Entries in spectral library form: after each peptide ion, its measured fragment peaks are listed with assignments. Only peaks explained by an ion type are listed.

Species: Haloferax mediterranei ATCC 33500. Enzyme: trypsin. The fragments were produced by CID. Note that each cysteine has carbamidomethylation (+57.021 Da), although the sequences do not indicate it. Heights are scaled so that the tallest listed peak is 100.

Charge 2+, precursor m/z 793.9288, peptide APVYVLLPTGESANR
72.080 27 imm(V)
169.096 13 b2
431.228 32 b4
529.286 10 y10^2+
530.298 33 b5
643.379 29 b6
756.464 41 b7
758.402 11 y14^2+
831.395 100 y8
944.481 46 y9
1057.558 22 y10
1319.701 15 y12
Match confidence: 99%